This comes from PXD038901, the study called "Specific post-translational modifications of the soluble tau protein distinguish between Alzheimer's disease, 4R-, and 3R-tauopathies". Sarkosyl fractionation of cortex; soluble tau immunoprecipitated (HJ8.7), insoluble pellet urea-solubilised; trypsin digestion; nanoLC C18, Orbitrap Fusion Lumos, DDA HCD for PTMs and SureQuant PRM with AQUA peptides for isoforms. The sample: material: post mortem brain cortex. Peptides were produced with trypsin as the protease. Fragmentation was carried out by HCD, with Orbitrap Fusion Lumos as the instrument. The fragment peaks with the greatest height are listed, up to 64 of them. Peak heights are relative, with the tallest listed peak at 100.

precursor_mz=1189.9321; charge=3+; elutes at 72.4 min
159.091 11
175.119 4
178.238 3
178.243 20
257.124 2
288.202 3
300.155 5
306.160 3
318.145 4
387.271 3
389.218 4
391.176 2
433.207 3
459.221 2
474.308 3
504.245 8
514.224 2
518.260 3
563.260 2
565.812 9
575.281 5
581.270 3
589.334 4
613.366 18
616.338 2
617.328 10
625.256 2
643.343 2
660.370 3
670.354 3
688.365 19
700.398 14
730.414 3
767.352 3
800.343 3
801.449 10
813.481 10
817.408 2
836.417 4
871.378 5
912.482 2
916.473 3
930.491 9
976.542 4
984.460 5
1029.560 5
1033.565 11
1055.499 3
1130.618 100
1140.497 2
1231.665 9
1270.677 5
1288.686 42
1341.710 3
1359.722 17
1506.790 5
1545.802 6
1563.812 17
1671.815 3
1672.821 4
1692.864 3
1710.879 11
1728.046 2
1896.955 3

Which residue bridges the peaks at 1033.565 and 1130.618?
Observed difference: 97.053. Matching residue: proline (P). Residue mass: 97.053.

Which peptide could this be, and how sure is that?
- LADFGLAIEVEGEQQAWFGFAGTPGYLSPEVLR | almost certain, 99%

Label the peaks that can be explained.
y10 1130.618, y12 1288.686, b7 688.365, y5 613.366, y13 1359.722, y15 1563.812, y6 700.398, y9 1033.565, y16 1710.879, immonium W 159.091, y7 813.481, b6 617.328, b8 801.449, y11 1231.665, b9 930.491, y10++ 565.812, b5 504.245, y15-H2O 1545.802, b3 300.155, y14 1506.790, b10 1029.560, y12-H2O 1270.677, a6 589.334, y8 976.542, b16 13C 1672.821, int PGY 318.145, y1 175.119, int FGLA 389.218, a7 660.370, y3 387.271, y2 288.202, int DFGL 433.207, b16 1671.815, int PGYLS 518.260, y16-H2O 1692.864, y13-H2O 1341.710, b7-H2O 670.354, y17 1896.955, y11++ 616.338, int QQ 257.124, b9-H2O 912.482, int WFG 391.176

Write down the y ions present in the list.
y1, y2, y3, y5, y6, y7, y8, y9, y10, y11, y12, y13, y14, y15, y16 and y17.

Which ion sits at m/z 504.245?
The signal at m/z 504.245 is annotated b5: the first 5 residues (LADFG), charge 1+.

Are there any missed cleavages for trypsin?
Count: 0.